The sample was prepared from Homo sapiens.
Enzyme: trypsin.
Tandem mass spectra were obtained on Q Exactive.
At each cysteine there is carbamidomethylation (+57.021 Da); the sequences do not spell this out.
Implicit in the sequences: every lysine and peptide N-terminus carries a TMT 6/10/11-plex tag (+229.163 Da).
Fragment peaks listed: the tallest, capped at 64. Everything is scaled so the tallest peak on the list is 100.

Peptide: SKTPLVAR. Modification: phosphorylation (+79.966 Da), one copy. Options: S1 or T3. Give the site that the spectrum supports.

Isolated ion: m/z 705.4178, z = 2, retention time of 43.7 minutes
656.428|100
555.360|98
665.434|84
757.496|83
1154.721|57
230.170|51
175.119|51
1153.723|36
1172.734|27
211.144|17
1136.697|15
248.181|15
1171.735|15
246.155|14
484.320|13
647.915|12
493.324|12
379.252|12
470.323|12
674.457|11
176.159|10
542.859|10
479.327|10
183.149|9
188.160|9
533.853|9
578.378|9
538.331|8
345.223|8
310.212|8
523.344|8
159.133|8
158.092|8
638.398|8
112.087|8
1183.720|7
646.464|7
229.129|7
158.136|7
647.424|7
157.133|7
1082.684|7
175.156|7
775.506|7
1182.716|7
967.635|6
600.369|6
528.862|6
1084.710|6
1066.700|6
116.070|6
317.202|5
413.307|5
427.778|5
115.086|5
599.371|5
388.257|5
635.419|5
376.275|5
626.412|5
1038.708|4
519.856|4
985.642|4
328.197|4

T3 is the site: SKT(+79.97)PLVAR. When tested against b1 at 317.202 and b2 at 674.457, the placement at T3 holds and the placement at S1 does not.

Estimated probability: 99%
Marked peaks: 112.087 immonium R-NH3, 158.092 y1-NH3, 175.119 y1, 183.149 internal-PL-CO, 211.144 internal-PL, 229.129 y2-NH3, 230.170 whole tag, 246.155 y2, 310.212 internal-PLV, 317.202 b1, 328.197 y3-NH3, 345.223 y3, 427.778 b4-H3PO4 2+, 484.320 b5-H3PO4 2+, 533.853 b6-H3PO4 2+, 538.331 y5-NH3, 555.360 y5, 638.398 y6-H3PO4, 646.464 a2, 656.428 p-H3PO4 2+, 674.457 b2, 757.496 b3-H3PO4, 967.635 b5-H3PO4, 1066.700 b6-H3PO4